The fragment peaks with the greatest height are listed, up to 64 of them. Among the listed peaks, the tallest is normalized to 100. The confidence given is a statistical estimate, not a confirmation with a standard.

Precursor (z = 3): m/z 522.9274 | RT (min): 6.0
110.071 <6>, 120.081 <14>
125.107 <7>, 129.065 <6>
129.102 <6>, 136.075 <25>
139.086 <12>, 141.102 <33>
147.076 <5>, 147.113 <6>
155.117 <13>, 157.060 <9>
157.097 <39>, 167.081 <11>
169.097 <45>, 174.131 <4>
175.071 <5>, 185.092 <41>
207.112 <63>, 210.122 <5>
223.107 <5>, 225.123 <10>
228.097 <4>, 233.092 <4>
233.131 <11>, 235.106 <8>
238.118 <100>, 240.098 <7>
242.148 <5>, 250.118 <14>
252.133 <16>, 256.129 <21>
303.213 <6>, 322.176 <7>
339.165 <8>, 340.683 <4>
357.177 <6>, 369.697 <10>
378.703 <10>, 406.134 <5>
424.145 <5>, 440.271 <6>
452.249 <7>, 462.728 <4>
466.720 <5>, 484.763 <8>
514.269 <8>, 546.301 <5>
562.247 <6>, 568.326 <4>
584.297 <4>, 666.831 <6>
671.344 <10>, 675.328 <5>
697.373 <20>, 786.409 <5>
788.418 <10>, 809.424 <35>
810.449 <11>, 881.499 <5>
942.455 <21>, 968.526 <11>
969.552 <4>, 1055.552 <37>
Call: SFNYSSALEQHKR [0.99]
Mods: none | Calculated mass: 1565.7587 Da | Error: +1.1 ppm | Matched intensity: 27% | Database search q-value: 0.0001 | Measured neutral mass: 1565.760 Da
Ions assigned:
110.071 Imm-H
120.081 Imm-F
136.075 Imm-Y
207.112 a2
235.106 b2
303.213 y2
440.271 y3
484.763 y8(2+)
568.326 y4
666.831 y11(2+)
697.373 y5
810.449 y6
881.499 y7
968.526 y8
1055.552 y9

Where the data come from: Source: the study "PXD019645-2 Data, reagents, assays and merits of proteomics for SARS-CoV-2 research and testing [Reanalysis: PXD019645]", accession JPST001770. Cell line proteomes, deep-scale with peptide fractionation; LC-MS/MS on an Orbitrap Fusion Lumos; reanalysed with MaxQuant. The sample was digested using trypsin. What were the spectra measured on? Orbitrap Fusion Lumos.